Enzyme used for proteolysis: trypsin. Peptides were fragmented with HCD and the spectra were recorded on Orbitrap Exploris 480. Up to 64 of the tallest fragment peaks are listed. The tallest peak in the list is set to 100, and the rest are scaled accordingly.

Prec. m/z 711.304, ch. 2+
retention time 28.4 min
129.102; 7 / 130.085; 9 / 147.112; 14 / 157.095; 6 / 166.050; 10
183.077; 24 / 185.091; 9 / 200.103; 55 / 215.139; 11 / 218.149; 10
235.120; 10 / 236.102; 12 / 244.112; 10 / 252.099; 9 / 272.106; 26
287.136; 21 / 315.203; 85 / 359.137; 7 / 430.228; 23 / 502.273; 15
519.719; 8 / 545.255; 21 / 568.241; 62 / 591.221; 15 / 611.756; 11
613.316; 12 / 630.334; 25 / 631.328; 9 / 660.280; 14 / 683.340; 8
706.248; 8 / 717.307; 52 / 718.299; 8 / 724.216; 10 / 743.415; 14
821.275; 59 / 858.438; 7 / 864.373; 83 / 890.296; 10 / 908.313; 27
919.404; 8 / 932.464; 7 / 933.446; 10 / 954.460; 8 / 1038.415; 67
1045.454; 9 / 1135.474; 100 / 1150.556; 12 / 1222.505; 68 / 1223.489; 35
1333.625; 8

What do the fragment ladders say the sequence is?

The precursor has m/z 711.304 and charge 2+, which gives a neutral mass of 1420.593 Da.

Here is the y series, read from the C-terminus and starting from water plus a proton (19.018):
y1 147.112: +128.094 = K
y2 218.149: +71.037 = A
y3 315.203: +97.054 = P
y4 430.228: +115.025 = D
y5 545.255: +115.027 = D
y6 660.280: +115.025 = D
y7 717.307: +57.027 = G
y8 864.373: +147.066 = F
y? 1038.415: +174.042 = a gap, left open
y? 1135.474: +97.059 = P
y? 1222.505: +87.031 = S
Last y ion to whole peptide (MH+): 199.10 = possibly A + Q (order not shown)

b ions, from the N-terminus, starting at a proton (1.007):
b2 200.103: +199.096 = possibly A + Q (order not shown)
b3 287.136: +87.033 = S

So far the sequence reads [199.096 Da]SP[174.042 Da]FGDDDPAK, with masses in place of the unread parts.

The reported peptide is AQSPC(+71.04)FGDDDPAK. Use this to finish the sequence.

199.096 = AQ (calculated 199.096)
174.042 = C(+71.04) (calculated 174.046)
The whole peptide comes to 1420.593 Da, against 1420.593 measured.

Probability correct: 90%
What each peak is:
y1: 147.112
y2: 218.149
y3: 315.203
y4: 430.228
y5: 545.255
y6: 660.280
y7: 717.307
y8: 864.373
y9: 1038.415
y9(2+): 519.719
y10: 1135.474
y10(2+): 568.241
y11: 1222.505
y11(2+): 611.756
b2: 200.103
b3: 287.136
y1-H2O: 129.102
y1-NH3: 130.085
b2-NH3: 183.077
internal-SP: 185.091
internal-PC(+71.04)-CO: 244.112
internal-PC(+71.04): 272.106
internal-SPC(+71.04): 359.137
internal-PC(+71.04)FGD: 591.221
internal-PC(+71.04)FGDD: 706.248